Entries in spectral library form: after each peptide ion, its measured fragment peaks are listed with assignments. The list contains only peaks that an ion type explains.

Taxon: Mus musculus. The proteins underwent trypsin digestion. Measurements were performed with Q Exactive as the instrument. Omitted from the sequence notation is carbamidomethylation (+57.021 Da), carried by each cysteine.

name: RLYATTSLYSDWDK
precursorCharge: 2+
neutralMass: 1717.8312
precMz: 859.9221
mz: [129.102, 130.086, 136.076, 147.113, 159.091, 173.127, 201.123, 203.065, 244.128, 245.112, 249.159, 253.165, 262.139, 270.191, 274.117, 277.154, 302.112, 348.119, 366.128, 388.206, 389.144, 417.139, 431.191, 444.751, 448.219, 476.298, 504.173, 504.293, 563.245, 605.345, 632.269, 650.279, 688.379, 689.364, 706.383, 765.422, 793.418, 813.336, 850.922, 851.415, 878.512, 889.476, 906.504, 926.430, 1013.453, 1041.574, 1069.566, 1128.602, 1138.591, 1139.580, 1156.597, 1157.602, 1253.608, 1254.603, 1271.625, 1457.700, 1555.707, 1572.729]
intensity: [30, 24, 29, 41, 53, 3, 3, 3, 13, 4, 3, 4, 55, 3, 5, 3, 13, 3, 6, 3, 3, 3, 7, 3, 44, 3, 6, 6, 13, 5, 3, 20, 3, 3, 7, 4, 17, 11, 9, 15, 21, 4, 37, 4, 4, 20, 19, 8, 3, 3, 10, 11, 5, 13, 100, 9, 5, 27]
ann: ["y_1-H2O", "y_1-NH3", "Imm-Y", "y_1", "Imm-W", "int(SL-CO)", "int(SL)", "int(SD)", "y_2-H2O", "y_2-NH3", "int(LY-CO)", "b_2-NH3", "y_2", "b_2", "int(DW-CO)", "int(LY)", "int(DW)", "int(YSD-H2O)", "int(YSD)", "b_7-H2O 2+", "int(SDW)", "int(DWD)", "y_3-NH3", "b_8-H2O 2+", "y_3", "a_4", "int(SDWD)", "b_4", "y_4", "b_5", "y_5-H2O", "y_5", "b_6-H2O", "b_6-NH3", "b_6", "a_7", "b_7", "y_6", "precursor-H2O 2+", "precursor-NH3 2+", "a_8", "b_8-NH3", "b_8", "y_7", "y_8", "a_9", "b_9", "a_10", "b_10-H2O", "b_10-NH3", "b_10", "b_10 isotope", "b_11-H2O", "b_11-NH3", "b_11", "b_12", "b_13-NH3", "b_13"]
Estimated confidence: high